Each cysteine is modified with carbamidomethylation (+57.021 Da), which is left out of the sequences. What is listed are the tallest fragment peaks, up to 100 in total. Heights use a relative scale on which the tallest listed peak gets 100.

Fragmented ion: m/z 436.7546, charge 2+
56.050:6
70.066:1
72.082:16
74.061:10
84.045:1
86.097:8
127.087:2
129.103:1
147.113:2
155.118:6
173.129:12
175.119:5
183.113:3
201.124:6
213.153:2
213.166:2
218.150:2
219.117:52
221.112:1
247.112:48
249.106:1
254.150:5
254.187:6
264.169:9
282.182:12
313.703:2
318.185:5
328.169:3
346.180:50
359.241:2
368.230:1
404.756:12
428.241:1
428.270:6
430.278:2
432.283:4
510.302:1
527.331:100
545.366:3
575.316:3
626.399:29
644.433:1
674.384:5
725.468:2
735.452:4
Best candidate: M(+15.99)VVPAALR
Chance of being right: 99%
Close rivals: -
Modified residues: oxidation on M1 | Backbone bonds with an ion: 6 of 7 | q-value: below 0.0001 | Source protein: Large subunit ribosomal protein L13 (CNAG_06231, J9W0I6) | Order not fixed by the main ion series: A6-L7
Assigned peaks: Imm-P = 70.066; Imm-V = 72.082; Imm-L/I = 86.097; y1 = 175.119; b2-CH4SO = 183.113; a2 = 219.117; b2 = 247.112; y5++ = 264.169; b3-CH4SO = 282.182; y6++ = 313.703; a3 = 318.185; b3-H2O = 328.169; b3 = 346.180; y3 = 359.241; precursor-CH4SO++ = 404.756; precursor-NH3++ = 428.241; y4 = 430.278; y5-NH3 = 510.302; y5 = 527.331; y6 = 626.399; y7 = 725.468

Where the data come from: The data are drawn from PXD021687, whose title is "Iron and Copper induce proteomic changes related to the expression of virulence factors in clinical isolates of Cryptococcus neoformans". The sample originates from Cryptococcus neoformans VNI. Peptides were generated by digestion with trypsin. Acquisition was done on Q Exactive HF.